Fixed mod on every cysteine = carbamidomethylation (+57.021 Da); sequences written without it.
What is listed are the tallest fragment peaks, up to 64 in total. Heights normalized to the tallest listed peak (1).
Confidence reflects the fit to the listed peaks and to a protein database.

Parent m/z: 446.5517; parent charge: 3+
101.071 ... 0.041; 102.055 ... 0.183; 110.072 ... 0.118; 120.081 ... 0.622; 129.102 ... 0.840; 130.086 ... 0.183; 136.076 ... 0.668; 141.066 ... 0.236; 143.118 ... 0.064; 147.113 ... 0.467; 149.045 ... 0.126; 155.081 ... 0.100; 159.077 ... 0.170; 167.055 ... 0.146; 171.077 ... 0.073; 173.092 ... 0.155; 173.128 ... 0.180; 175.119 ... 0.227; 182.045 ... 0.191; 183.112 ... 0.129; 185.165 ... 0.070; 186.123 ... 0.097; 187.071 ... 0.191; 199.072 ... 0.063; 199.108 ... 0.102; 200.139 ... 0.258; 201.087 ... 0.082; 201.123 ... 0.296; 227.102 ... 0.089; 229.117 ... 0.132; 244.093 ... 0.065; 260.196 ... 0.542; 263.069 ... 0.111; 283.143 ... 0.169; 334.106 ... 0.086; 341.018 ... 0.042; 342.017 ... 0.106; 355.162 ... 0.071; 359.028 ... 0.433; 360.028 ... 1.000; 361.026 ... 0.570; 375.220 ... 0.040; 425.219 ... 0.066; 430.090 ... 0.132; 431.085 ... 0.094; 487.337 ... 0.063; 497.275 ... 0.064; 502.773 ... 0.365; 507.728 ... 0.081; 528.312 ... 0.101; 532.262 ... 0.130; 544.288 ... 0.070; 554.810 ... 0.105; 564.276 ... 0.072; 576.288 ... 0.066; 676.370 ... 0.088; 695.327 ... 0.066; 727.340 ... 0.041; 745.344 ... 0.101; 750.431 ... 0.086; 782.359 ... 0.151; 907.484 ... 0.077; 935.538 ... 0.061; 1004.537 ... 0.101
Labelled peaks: Imm-Q = 101.071, Imm-E = 102.055, Imm-F = 120.081, y1-H2O = 129.102, y1-NH3 = 130.086, y1 = 147.113, a2 = 159.077, b2 = 187.071, y2 = 260.196, b3 = 334.106, int. PEQ = 355.162, y3 = 375.220, prec-CH4SO+++ = 425.219, y8++ = 502.773, y9-CH4SO++ = 544.288, y9++ = 576.288, int. PEQFKD = 745.344, y7 = 907.484, y8 = 1004.537
Call: ADM[Oxidation]PEQFKDLK
How sure: 99%
PTMs: oxidation on M3 | Elemental formula: C58H92N14O20S | Theoretical neutral mass: 1336.6333 Da | Explained intensity: 37% | Bonds covered: 6 of 10 | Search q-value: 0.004 | Observed mass: 1336.633 Da | Stretches of unproven order: A1-D2, E5-K8

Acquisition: Digest: trypsin.